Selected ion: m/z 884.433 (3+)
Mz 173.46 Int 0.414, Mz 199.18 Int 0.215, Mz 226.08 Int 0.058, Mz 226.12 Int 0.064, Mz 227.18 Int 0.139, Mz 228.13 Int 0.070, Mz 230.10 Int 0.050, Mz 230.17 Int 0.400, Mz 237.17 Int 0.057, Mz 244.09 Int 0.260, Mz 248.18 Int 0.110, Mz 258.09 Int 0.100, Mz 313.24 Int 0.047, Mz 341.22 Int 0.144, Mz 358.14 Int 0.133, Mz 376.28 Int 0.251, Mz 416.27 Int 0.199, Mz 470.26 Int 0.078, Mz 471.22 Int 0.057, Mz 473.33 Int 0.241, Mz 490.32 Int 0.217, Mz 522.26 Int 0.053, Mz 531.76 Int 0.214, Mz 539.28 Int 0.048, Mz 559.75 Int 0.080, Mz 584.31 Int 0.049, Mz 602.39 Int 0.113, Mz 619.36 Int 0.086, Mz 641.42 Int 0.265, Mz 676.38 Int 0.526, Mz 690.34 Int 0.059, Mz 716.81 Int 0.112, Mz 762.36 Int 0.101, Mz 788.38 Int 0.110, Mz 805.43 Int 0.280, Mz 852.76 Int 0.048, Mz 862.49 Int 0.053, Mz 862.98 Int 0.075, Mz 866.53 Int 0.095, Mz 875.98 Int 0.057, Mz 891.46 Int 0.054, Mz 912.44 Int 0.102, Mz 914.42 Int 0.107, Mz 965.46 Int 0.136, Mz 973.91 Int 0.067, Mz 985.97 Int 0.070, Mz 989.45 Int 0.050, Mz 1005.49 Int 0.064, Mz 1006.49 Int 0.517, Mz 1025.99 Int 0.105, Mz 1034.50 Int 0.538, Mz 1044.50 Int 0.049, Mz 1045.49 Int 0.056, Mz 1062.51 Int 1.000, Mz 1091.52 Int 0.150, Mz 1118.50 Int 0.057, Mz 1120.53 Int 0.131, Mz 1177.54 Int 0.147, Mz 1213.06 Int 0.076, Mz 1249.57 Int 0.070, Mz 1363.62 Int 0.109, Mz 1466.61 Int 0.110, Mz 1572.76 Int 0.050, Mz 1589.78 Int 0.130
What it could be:
1. LLNENPFK(tmt)C(cam)EDPC(cam)EGENK(tmt) (99%)
Modified residues: a TMT 6/10/11-plex tag on K8, carbamidomethylation on C9, carbamidomethylation on C13 and a TMT 6/10/11-plex tag on K18
Elemental formula: C107[13C]8H181N27[15N]2O38S2
Source protein: A-kinase anchor protein 4 (AKAP4, Q5JQC9)
Species: Homo sapiens
Neutral mass: 2650.277 Da
Explained peaks: 199.18 a2, 226.08 internal NE-18, 227.18 b2, 228.13 internal LN, 230.10 internal PC(cam)-28, 230.17 tag ion, 244.09 internal NE, 258.09 internal PC(cam), 341.22 b3, 358.14 internal NEN, 376.28 y1, 470.26 b4, 471.22 internal LNEN, 490.32 y2, 531.76 y7^2, 584.31 b5, 602.39 internal PFK(tmt), 619.36 y3, 676.38 y4, 762.36 internal K(tmt)C(cam)ED, 805.43 y5, 891.46 internal PFK(tmt)C(cam)E, 912.44 y11^2, 965.46 y6, 985.97 y12^2, 1006.49 internal PFK(tmt)C(cam)ED, 1025.99 y13-17^2, 1034.50 y13^2, 1044.50 y7-18, 1045.49 y7-17, 1062.51 y7, 1091.52 y14^2, 1177.54 y8, 1213.06 y16^2, 1466.61 y10, 1572.76 b11-17, 1589.78 b11

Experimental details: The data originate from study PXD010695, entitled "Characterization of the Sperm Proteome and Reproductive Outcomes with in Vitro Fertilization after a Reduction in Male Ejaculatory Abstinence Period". This one is from Homo sapiens. Sample conditions: material: sperm from semen; clinical group: normal. Digestion: trypsin. Acquisition: HCD on Orbitrap Fusion.